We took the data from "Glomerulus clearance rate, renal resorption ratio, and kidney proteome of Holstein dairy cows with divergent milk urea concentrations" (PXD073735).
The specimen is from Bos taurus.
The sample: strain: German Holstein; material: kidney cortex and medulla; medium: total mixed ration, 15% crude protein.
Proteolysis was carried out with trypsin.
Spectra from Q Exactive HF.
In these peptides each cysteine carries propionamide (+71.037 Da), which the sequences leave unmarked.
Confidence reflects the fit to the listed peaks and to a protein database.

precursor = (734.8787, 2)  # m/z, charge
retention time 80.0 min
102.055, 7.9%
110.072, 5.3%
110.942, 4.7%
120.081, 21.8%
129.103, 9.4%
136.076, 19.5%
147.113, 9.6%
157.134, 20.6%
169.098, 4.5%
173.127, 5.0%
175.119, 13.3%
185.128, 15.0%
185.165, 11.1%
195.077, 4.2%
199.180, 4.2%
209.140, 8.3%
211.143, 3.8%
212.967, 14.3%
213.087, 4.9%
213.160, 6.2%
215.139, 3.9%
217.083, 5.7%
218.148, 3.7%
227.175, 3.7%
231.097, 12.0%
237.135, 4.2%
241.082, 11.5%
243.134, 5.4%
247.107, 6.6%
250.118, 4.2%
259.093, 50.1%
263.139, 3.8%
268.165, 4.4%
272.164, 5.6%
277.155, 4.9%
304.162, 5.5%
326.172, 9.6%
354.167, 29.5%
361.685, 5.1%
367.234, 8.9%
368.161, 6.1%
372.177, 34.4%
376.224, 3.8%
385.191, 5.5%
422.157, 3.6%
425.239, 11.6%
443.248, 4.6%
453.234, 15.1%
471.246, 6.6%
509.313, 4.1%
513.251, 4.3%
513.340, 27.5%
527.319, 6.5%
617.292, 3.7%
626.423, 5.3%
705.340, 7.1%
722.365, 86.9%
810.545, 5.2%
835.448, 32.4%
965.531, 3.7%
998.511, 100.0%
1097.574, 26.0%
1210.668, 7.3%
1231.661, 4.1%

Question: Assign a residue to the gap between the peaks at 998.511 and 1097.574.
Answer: The match is valine (V): gap 99.063, residue mass 99.068.

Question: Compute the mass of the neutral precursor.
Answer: Neutral mass = 2 × (m/z − 1.00728) = 1467.743 Da.

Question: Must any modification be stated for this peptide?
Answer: No, there is none to report.

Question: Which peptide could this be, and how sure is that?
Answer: EELVYLPCIYR (99%)

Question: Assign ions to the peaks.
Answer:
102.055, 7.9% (a1)
110.072, 5.3% (unknown)
110.942, 4.7% (unknown)
120.081, 21.8% (unknown)
129.103, 9.4% (unknown)
136.076, 19.5% (imm(Y))
147.113, 9.6% (unknown)
157.134, 20.6% (unknown)
169.098, 4.5% (unknown)
173.127, 5.0% (unknown)
175.119, 13.3% (y1)
185.128, 15.0% (unknown)
185.165, 11.1% (internal LV-CO)
195.077, 4.2% (unknown)
199.180, 4.2% (unknown)
209.140, 8.3% (unknown)
211.143, 3.8% (internal LP)
212.967, 14.3% (unknown)
213.087, 4.9% (unknown)
213.160, 6.2% (internal LV)
215.139, 3.9% (internal EL-CO)
217.083, 5.7% (unknown)
218.148, 3.7% (unknown)
227.175, 3.7% (unknown)
231.097, 12.0% (a2)
237.135, 4.2% (unknown)
241.082, 11.5% (b2-H2O)
243.134, 5.4% (internal EL)
247.107, 6.6% (unknown)
250.118, 4.2% (unknown)
259.093, 50.1% (b2)
263.139, 3.8% (internal VY)
268.165, 4.4% (unknown)
272.164, 5.6% (unknown)
277.155, 4.9% (internal YL)
304.162, 5.5% (unknown)
326.172, 9.6% (unknown)
354.167, 29.5% (b3-H2O)
361.685, 5.1% (y5(2+))
367.234, 8.9% (unknown)
368.161, 6.1% (unknown)
372.177, 34.4% (b3)
376.224, 3.8% (internal LVY)
385.191, 5.5% (internal LPC)
422.157, 3.6% (unknown)
425.239, 11.6% (unknown)
443.248, 4.6% (a4)
453.234, 15.1% (b4-H2O)
471.246, 6.6% (b4)
509.313, 4.1% (unknown)
513.251, 4.3% (unknown)
513.340, 27.5% (unknown)
527.319, 6.5% (unknown)
617.292, 3.7% (unknown)
626.423, 5.3% (unknown)
705.340, 7.1% (y5-NH3)
722.365, 86.9% (y5)
810.545, 5.2% (unknown)
835.448, 32.4% (y6)
965.531, 3.7% (unknown)
998.511, 100.0% (y7)
1097.574, 26.0% (y8)
1210.668, 7.3% (y9)
1231.661, 4.1% (unknown)

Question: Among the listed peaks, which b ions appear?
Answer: b2, b3 and b4.

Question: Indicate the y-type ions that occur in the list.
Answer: y1, y5, y6, y7, y8 and y9.